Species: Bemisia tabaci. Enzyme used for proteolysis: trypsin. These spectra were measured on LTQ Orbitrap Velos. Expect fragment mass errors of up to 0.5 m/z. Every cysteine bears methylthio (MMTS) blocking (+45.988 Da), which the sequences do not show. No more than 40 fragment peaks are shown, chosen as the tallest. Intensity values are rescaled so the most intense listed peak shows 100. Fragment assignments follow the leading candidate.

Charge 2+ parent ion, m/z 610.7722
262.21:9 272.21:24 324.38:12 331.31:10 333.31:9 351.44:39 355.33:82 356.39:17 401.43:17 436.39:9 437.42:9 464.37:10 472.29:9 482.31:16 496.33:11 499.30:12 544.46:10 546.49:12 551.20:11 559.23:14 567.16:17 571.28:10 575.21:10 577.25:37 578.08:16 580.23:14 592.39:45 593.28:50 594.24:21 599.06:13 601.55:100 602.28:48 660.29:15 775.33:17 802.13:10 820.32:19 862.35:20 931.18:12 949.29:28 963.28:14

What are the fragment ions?
272.21 = y2 +PR, 472.29 = y4 +AE, 559.23 = y5 +S, 660.29 = y6 +T, 775.33 = y7 +D, 862.35 = y8 +S, 963.28 = y9 +T, 482.31 = y9(2+), 820.32 = b9, 949.29 = b10 +E, 601.55 = precursor-H2O(2+)

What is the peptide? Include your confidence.
GAETSDTSAEPR [confident, 99%]

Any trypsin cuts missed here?
Zero.

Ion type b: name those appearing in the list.
b9 and b10.

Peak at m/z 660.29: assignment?
m/z 660.29 is assigned as y6, that is, the last 6 residues (TSAEPR), charge 1+.